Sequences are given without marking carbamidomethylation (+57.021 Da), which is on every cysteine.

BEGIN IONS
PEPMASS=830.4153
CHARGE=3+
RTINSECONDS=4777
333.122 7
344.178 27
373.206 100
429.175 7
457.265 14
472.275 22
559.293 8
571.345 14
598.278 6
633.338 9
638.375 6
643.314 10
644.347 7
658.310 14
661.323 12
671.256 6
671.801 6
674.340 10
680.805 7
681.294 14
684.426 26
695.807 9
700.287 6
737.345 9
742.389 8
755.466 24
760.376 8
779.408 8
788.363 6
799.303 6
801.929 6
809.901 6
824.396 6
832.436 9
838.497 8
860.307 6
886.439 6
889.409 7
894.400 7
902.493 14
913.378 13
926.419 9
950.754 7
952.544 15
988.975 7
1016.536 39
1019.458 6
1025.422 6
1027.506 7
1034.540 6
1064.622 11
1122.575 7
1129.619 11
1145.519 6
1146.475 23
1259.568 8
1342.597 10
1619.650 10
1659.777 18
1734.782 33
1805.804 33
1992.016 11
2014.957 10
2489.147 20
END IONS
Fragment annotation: y3 373.206, y9 1016.536, b15 1734.782, b16 1805.804, b3 344.178, y6 684.426, y7 755.466, y4 472.275, y9-64 952.544, y8 902.493, b4 457.265, y5 571.345, b6 661.323, y10 1129.619, b12-18 1342.597, y18-18 2014.957, b6-18 643.314, y8-64 838.497, b11 1259.568, internal-NM[+15.9949]A 333.122, b10 1145.519, b7 824.396
Candidate sequences:
* TIEIGM[+15.9949]YTGYNTLNM[+15.9949]ALVVPEK 99%
Modifications: oxidation on M6 and oxidation on M15
Chemical formula: C110H177N25O36S2
Calculated monoisotopic mass: 2488.2229 Da
Precursor mass error: +0.4 ppm
Matched intensity: 55%
Bonds covered: 14 of 21
Observed mass: 2488.224 Da
Residues the ladder does not order: T1-E3, G5-M6, T8-Y10, P20-K22

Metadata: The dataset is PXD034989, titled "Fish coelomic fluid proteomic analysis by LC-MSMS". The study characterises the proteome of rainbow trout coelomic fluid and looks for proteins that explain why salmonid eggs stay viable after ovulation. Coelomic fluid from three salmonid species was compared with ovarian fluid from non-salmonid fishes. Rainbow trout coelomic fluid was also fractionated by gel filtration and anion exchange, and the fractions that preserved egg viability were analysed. For digestion, trypsin was used. The mass spectrometer used for acquisition was timsTOF Pro.